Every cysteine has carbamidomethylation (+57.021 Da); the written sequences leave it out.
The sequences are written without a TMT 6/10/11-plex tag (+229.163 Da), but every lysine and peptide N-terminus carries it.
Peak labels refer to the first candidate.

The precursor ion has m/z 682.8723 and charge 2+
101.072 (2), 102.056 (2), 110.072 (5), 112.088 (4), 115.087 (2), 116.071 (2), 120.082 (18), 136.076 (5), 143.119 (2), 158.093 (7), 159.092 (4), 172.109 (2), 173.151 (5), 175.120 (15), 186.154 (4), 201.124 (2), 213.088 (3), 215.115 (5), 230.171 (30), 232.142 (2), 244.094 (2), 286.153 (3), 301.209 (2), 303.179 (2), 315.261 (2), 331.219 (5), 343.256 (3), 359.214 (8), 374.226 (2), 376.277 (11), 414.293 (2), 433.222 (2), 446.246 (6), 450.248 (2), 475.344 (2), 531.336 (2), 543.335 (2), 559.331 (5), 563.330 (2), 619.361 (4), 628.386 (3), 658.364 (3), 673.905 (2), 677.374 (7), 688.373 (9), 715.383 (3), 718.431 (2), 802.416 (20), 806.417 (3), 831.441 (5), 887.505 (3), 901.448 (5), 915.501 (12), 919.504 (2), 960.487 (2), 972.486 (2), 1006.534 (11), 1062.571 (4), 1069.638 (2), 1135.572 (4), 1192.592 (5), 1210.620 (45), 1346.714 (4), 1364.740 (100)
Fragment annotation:
y(1) +R: 175.120
y(2) +G: 232.142
y(3) +A: 303.179
y(4) +F: 450.248
y(5) +L: 563.330
y(6) +N: 677.374
y(7) +E: 806.417
y(8) +I: 919.504
y(9) +S: 1006.534
b(1) +E: 359.214
b(2) +S: 446.246
b(3) +I: 559.331
b(4) +E: 688.373
b(5) +N: 802.416
b(6) +L: 915.501
b(7) +F: 1062.571
y(1)-NH3: 158.093
y(2)-NH3: 215.115
y(3)-NH3: 286.153
y(4)-NH3: 433.222
a(1): 331.219
a(3): 531.336
a(6): 887.505
precursor: 1364.740
imm(E): 102.056
imm(R-NH3): 112.088
imm(F): 120.082
tag ion: 230.171
Best match: ESIENLFAGR [99%]
Mods: only the fixed ones; Elemental formula: C57[13C]4H98N15[15N]O19; Calculated mass: 1363.7299 Da; Precursor error: +0.1 ppm; Matched intensity: 65%; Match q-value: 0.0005; From protein: Heme biosynthesis protein HemY (hemY, Q0K7M7); Species: Cupriavidus necator; Precursor neutral mass: 1363.730 Da; Residues whose order the peaks leave open: none

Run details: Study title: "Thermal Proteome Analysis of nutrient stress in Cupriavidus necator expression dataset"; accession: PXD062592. Species: Cupriavidus necator H16. Recorded for this sample: strain: H16; material: cells. For digestion, trypsin was used. Mass spectrometer: Q Exactive. These are deconvoluted peaks, so an ion of higher charge, the precursor included, can appear at its 1+ m/z.